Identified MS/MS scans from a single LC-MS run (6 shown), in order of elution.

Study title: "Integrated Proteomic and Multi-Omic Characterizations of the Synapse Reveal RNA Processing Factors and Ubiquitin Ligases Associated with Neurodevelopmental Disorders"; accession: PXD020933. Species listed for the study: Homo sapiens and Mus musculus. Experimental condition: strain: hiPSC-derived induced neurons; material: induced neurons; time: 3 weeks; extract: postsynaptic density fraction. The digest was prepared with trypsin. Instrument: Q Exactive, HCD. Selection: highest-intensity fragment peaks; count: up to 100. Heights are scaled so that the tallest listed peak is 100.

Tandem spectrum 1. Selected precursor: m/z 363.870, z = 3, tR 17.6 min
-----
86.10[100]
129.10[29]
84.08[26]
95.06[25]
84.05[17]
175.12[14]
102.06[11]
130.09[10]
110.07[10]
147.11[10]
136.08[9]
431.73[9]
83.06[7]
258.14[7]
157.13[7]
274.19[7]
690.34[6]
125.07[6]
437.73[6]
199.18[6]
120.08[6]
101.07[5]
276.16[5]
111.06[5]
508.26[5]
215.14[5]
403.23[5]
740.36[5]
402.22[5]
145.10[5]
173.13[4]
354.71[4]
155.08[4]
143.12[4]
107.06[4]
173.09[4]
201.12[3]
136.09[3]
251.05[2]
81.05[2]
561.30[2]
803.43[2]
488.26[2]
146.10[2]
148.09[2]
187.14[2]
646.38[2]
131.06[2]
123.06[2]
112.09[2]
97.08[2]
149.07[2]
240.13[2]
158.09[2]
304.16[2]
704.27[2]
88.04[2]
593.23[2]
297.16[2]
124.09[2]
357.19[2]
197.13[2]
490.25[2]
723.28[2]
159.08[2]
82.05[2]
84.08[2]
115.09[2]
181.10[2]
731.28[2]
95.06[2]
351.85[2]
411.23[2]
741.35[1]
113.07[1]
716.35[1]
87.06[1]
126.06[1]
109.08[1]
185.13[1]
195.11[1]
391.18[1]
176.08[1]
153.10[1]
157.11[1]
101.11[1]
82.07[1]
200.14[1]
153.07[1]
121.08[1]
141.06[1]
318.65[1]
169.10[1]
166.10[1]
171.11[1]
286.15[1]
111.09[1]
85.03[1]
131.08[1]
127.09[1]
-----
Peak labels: 147.11 (y1+ +K), 276.16 (y2+ +E), 561.30 (y4+ +ER), 690.34 (y5+ +E), 803.43 (y6+ +L), 402.22 (y6++), 437.73 (y7++ +A), 488.26 (y8++ +T), 215.14 (b2+ +LT), 129.10 (y1-H2O+), 130.09 (y1-NH3+), 258.14 (y2-H2O+), 197.13 (b2-H2O+), 187.14 (a2+), 84.05 (imm E-H2O), 84.08 (imm K-NH3), 86.10 (imm L/I), 101.11 (imm K), 102.06 (imm E), 112.09 (imm R-NH3)
First choice: LTALEEREK picked at isotope +1
Assignment confidence: 99%
Backbone bonds with an ion: 7 of 8 | Source protein: Spectrin beta chain, non-erythrocytic 2 (SPTBN2, O15020) | Stretches of unproven order: E6-R7

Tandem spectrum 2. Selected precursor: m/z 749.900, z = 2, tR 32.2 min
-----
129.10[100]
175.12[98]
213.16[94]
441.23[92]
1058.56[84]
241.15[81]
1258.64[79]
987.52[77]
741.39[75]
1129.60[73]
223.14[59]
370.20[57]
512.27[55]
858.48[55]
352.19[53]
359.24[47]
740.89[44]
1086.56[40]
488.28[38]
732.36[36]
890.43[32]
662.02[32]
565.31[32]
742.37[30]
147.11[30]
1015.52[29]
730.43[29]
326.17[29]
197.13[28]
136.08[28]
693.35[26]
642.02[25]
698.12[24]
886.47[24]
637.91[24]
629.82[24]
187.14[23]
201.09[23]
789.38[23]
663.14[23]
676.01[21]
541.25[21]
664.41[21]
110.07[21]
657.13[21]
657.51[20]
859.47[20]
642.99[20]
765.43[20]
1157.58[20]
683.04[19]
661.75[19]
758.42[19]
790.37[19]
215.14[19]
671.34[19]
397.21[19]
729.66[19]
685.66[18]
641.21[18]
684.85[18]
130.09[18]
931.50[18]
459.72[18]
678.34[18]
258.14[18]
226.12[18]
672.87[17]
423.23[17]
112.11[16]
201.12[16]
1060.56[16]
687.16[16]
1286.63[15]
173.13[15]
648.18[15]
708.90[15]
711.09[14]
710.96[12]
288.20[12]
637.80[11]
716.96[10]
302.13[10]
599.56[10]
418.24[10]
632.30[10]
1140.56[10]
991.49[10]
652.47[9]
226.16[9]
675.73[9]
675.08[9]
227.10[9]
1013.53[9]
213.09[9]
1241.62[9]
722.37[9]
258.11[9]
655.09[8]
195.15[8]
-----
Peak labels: 175.12 (y1+ +R), 288.20 (y2+ +I), 359.24 (y3+ +A), 488.28 (y4+ +E), 730.43 (y6+ +NK), 858.48 (y7+ +Q), 987.52 (y8+ +E), 1058.56 (y9+ +A), 1129.60 (y10+ +A), 565.31 (y10++), 1258.64 (y11+ +E), 629.82 (y11++), 241.15 (b2+ +(+26.02)-LT), 370.20 (b3+ +E), 441.23 (b4+ +A), 512.27 (b5+ +A), 1140.56 (b10+), 1241.62 (y11-NH3+), 671.34 (y12-H2O++), 223.14 (b2-H2O+), 352.19 (b3-H2O+), 423.23 (b4-H2O+), 112.11 (a1+), 213.16 (a2+), 740.89 (prec-H2O++), 741.39 (prec-NH3++), 201.09 (int. EA), 258.11 (int. EQ), 258.14 (int. KE), 302.13 (int. TEA)
First choice: (+26.02)-LTEAAEQNKEAIR
Assignment confidence: 85%
Also possible: none of these, 15%
Backbone bonds with an ion: 10 of 12 | Stretches of unproven order: L1-T2, N8-K9

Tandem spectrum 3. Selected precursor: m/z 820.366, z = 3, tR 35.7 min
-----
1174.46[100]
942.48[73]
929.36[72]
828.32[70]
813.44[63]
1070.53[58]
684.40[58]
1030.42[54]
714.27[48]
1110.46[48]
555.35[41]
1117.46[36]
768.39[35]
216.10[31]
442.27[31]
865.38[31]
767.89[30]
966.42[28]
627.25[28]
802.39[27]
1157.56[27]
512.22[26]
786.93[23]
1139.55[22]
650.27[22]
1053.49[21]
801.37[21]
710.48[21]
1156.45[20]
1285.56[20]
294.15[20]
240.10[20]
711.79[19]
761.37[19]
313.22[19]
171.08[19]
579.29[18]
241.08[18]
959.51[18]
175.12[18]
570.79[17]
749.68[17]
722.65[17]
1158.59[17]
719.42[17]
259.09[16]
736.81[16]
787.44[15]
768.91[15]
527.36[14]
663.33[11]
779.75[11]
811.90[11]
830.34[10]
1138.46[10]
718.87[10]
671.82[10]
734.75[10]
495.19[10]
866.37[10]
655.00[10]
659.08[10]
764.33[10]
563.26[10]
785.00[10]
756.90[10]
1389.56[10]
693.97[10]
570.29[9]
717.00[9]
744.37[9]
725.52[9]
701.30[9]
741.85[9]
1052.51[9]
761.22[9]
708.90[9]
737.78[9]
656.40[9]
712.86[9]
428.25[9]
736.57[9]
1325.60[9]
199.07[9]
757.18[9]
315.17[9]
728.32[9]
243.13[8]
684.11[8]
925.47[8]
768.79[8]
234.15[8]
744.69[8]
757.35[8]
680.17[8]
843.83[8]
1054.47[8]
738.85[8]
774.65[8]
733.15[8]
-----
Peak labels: 294.15 (y2+ +M(+15.99)K), 512.22 (y3+ +W(+31.99)), 627.25 (y4+ +D), 714.27 (y5+ +S), 828.32 (y6+ +N), 929.36 (y7+ +T), 1030.42 (y8+ +T), 1117.46 (y9+ +S), 1174.46 (y10+ +G), 1389.56 (y12+ +SQ), 313.22 (b3+ +KIA), 442.27 (b4+ +E), 555.35 (b5+ +L), 684.40 (b6+ +E), 813.44 (b7+ +E), 942.48 (b8+ +E), 1070.53 (b9+ +Q), 1157.56 (b10+ +S), 579.29 (b10++), 671.82 (b12++ +QG), 495.19 (y3-NH3+), 650.27 (y5-CH4SO+), 1110.46 (y10-CH4SO+), 1156.45 (y10-H2O+), 925.47 (b8-NH3+), 1052.51 (b9-H2O+), 1139.55 (b10-H2O+), 570.29 (b10-H2O++), 1325.60 (b12-NH3+), 663.33 (b12-NH3++), 757.35 (b14-NH3++), 527.36 (a5+), 656.40 (a6+), 216.10 (int. QS), 241.08 (int. EE-H2O), 243.13 (int. EL), 259.09 (int. EE)
First choice: KIAELEEEQSQGSTTNSDW(+31.99)M(+15.99)K
Assignment confidence: 90%
Backbone bonds with an ion: 17 of 20 | Source protein: Microtubule-associated protein 1B (MAP1B, P46821) | Stretches of unproven order: K1-A3, M20-K21

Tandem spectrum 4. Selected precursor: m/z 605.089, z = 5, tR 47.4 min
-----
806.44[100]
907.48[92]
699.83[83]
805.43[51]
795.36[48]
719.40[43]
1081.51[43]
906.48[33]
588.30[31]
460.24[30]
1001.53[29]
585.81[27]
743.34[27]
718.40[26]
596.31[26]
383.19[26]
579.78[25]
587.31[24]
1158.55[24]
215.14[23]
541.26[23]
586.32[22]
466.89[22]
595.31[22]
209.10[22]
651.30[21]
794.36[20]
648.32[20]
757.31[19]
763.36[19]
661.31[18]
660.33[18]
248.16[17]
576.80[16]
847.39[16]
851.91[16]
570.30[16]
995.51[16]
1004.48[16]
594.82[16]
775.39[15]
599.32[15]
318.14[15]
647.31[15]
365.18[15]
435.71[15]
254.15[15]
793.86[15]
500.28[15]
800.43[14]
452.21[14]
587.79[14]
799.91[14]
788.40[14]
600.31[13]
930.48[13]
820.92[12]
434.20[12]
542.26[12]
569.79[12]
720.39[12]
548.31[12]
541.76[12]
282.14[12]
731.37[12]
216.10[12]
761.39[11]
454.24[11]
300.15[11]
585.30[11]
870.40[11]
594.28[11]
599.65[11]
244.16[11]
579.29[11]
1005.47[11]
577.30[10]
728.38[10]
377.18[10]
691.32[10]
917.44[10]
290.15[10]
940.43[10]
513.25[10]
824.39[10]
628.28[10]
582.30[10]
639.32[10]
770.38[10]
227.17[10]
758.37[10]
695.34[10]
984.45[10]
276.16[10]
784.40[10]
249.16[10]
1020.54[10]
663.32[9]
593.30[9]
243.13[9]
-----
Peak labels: 460.24 (y4+), 847.39 (y7+ +SYH), 984.45 (y8+ +H), 1081.51 (y9+ +P), 541.26 (y9++), 651.30 (y11++ +GY), 699.83 (y12++ +P), 466.89 (y12+++), 743.34 (y13++ +S), 793.86 (y14++ +T), 788.40 (b7+), 917.44 (b8+ +E), 1004.48 (b9+ +S), 1158.55 (b11+ +PG), 579.78 (b11++), 661.31 (b12++ +Y), 579.29 (y5-H2O+), 290.15 (y5-H2O++), 691.32 (y12-NH3++), 542.26 (b10-H2O++), 851.91 (b16-NH3++), 318.14 (int. PGY), 794.36 (y14++ iso1)
First choice: C(+57.02)GDTIKIESPGYLTSPGYPHSYHPSEK picked at isotope +1
Assignment confidence: 99%
Backbone bonds with an ion: 13 of 26 | Source protein: Neuropilin-1 (NRP1, O14786) | Stretches of unproven order: C1-I7, P10-G11, G17-Y18, S21-H23, P24-K27

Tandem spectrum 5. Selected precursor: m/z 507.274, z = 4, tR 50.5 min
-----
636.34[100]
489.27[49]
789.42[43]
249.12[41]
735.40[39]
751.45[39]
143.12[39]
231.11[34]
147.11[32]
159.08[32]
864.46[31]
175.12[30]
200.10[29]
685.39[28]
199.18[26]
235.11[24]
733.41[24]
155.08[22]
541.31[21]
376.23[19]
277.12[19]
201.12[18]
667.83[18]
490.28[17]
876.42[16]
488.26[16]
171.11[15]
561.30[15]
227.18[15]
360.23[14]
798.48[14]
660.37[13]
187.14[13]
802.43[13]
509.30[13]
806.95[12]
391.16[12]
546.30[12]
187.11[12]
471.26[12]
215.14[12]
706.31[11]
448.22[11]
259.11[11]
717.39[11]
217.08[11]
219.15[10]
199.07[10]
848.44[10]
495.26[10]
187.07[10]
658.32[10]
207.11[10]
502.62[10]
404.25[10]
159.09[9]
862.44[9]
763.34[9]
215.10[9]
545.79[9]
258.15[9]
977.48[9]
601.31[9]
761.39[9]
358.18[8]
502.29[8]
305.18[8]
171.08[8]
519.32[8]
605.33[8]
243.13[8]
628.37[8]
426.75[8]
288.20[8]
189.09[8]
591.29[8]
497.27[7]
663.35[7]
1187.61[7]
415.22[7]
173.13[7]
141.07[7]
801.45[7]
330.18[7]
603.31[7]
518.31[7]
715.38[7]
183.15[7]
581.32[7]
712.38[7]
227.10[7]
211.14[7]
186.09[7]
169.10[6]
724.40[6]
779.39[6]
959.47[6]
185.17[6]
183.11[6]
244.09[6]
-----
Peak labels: 147.11 (y1+ +K), 305.18 (y3+ +AS), 404.25 (y4+ +V), 541.31 (y5+ +H), 751.45 (y7+ +PL), 376.23 (y7++), 426.75 (y8++ +T), 733.41 (y14++), 806.95 (y15++ +F), 864.46 (y16++ +D), 200.10 (b3+ +GAA)
First choice: GAAVDFTARN(+0.98)GITPLHVASK
Assignment confidence: 90%
Backbone bonds with an ion: 10 of 19 | Stretches of unproven order: G1-A3, T7-I12, P14-L15, A18-S19

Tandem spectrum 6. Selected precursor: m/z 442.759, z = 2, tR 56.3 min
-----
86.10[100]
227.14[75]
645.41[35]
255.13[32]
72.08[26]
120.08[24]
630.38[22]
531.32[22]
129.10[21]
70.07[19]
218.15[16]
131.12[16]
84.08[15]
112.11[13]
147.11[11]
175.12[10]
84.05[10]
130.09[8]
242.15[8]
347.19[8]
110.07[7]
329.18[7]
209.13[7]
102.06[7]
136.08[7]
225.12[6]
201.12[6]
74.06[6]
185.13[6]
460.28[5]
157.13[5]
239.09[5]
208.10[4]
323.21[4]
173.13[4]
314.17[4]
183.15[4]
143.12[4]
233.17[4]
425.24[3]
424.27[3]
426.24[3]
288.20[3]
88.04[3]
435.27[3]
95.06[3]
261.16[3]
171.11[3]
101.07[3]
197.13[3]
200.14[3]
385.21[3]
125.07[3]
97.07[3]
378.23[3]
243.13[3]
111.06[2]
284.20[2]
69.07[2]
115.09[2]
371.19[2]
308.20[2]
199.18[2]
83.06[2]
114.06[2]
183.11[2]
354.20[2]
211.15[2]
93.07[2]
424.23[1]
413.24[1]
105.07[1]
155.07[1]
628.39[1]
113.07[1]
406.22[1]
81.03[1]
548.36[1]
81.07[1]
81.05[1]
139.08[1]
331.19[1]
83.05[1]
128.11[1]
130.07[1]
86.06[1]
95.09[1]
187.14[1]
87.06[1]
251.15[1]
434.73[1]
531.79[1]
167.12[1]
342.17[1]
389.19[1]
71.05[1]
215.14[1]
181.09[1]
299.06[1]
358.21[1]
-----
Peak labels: 147.11 (y1+ +K), 218.15 (y2+ +A), 347.19 (y3+ +E), 460.28 (y4+ +I), 531.32 (y5+ +A), 630.38 (y6+ +V), 255.13 (b2+ +(+26.02)-DL), 354.20 (b3+ +V), 425.24 (b4+ +A), 129.10 (y1-H2O+), 130.09 (y1-NH3+), 200.14 (y2-H2O+), 201.12 (y2-NH3+), 329.18 (y3-H2O+), 114.06 (a1+), 227.14 (a2+), 143.12 (int. VA-CO), 157.13 (int. AI-CO), 171.11 (int. VA), 185.13 (int. AI), 215.14 (int. IE-CO), 225.12 (int. IE-H2O), 243.13 (int. IE), 284.20 (int. LVA), 314.17 (int. AIE), 385.21 (int. AIEA), 413.24 (int. VAIE), 72.08 (imm V), 84.05 (imm E-H2O), 84.08 (imm K-NH3), 86.10 (imm L/I), 88.04 (imm D), 102.06 (imm E)
First choice: (+26.02)-DLVAIEAK
Assignment confidence: 85%
Also possible: none of these, 15%
Backbone bonds with an ion: 6 of 7 | Stretches of unproven order: D1-L2